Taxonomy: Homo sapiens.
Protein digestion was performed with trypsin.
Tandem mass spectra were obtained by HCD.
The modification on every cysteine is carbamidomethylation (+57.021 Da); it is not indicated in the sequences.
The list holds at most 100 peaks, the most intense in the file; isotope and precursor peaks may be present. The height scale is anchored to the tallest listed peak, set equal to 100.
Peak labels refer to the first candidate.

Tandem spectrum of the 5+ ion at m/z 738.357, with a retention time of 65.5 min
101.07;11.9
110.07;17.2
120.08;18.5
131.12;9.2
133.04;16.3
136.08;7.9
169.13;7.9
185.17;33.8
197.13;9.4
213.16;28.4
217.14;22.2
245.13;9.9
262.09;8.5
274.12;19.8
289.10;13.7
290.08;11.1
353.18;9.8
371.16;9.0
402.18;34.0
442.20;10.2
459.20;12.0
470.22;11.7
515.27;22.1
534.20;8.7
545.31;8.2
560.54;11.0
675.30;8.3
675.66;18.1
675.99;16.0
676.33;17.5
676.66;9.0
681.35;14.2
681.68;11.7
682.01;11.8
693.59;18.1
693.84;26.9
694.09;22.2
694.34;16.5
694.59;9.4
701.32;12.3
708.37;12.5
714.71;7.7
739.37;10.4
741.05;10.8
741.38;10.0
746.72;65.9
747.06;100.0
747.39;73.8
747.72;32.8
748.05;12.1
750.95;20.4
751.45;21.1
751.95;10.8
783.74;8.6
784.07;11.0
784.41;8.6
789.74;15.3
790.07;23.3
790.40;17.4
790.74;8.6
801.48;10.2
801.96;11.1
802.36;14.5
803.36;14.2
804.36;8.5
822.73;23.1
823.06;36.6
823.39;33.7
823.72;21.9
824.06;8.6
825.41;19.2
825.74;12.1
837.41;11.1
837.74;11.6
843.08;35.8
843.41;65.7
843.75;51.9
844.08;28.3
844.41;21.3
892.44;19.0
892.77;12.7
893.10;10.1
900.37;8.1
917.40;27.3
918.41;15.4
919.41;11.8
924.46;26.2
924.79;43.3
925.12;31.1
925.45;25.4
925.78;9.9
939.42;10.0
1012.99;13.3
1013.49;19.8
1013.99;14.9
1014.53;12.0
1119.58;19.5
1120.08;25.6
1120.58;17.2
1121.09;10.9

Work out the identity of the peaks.
- 701.32: y6
- 802.36: y7 +T
- 939.42: y8 +H
- 470.22: y8++
- 681.35: y18+++
- 1119.58: y20++ +PV
- 746.72: y20+++
- 789.74: y21+++ +E
- 843.08: y22+++ +C
- 924.46: y24+++ +PF
- 274.12: b2 +LC
- 402.18: b3 +Q
- 515.27: b4 +I
- 675.30: b5 +C
- 917.40: b7 +QN
- 1012.99: y18-NH3++
- 900.37: b7-NH3
- 534.20: internal-PFCE
- 101.07: Q immonium
- 110.07: H immonium
- 120.08: F immonium
- 133.04: C(cam) immonium
- 136.08: Y immonium
- 681.68: y18+++ iso1
- 682.01: y18+++ iso2
- 747.06: y20+++ iso1
- 747.39: y20+++ iso2
- 747.72: y20+++ iso3
- 790.07: y21+++ iso1
- 790.40: y21+++ iso2
- 790.74: y21+++ iso3
- 803.36: y7 iso1
- 804.36: y7 iso2
- 843.41: y22+++ iso1
- 843.75: y22+++ iso2
- 844.08: y22+++ iso3
- 918.41: b7 iso1
- 919.41: b7 iso2
- 924.79: y24+++ iso1
- 925.12: y24+++ iso2
- 925.45: y24+++ iso3
- 1013.49: y18-NH3++ iso1
- 1013.99: y18-NH3++ iso2
- 1120.08: y20++ iso1
- 1120.58: y20++ iso2
- 1121.09: y20++ iso3

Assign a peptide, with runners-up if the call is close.
1. LCQICQNPFCEPVFVRYPNGGLVHTHCAASR	0.99